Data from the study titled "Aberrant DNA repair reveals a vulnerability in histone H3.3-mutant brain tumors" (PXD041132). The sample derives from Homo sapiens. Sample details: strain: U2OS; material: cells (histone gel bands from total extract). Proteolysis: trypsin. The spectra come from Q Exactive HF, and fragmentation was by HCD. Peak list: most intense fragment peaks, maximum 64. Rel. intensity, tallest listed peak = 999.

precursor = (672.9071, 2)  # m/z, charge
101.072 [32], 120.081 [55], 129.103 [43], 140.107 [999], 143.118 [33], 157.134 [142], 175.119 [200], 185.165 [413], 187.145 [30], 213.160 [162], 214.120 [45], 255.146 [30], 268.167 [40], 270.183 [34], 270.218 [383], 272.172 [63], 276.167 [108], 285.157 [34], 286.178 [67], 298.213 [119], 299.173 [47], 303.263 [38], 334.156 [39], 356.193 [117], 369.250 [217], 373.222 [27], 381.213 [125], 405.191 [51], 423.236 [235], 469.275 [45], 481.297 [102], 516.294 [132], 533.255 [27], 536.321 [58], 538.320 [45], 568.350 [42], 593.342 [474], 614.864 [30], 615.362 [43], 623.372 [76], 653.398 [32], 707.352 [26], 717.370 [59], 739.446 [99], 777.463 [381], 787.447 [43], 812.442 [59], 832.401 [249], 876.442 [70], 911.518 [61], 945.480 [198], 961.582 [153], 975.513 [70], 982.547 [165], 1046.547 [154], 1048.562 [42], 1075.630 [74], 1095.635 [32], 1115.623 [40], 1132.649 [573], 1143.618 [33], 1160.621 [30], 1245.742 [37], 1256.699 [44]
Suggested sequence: VLGNK(prop)K(prop)GIFTR 90%
Modified residues: propionylation on K5 and propionylation on K6
Calculated mass: 1343.7925 Da
Precursor error: +5.3 ppm
Intensity explained: 49%
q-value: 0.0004
Protein's organism: Homo sapiens
Order taken from the database: none
Peaks accounted for: 120.08 [immonium F], 175.12 [y1], 185.17 [a2], 213.16 [b2], 270.18 [b3], 276.17 [y2], 285.16 [int(LGN)], 299.17 [int(NK(prop))], 356.19 [int(GNK(prop))], 369.25 [int(K(prop)K(prop))], 423.24 [y3], 469.28 [int(LGNK(prop))], 481.30 [y7²⁺], 536.32 [y4], 538.32 [y8²⁺], 568.35 [b5], 593.34 [y5], 614.86 [y10-NH3²⁺], 615.36 [y10-NH3²⁺ iso1], 623.37 [y10²⁺], 777.46 [y6], 961.58 [y7], 1075.63 [y8], 1115.62 [y9-NH3], 1132.65 [y9], 1245.74 [y10]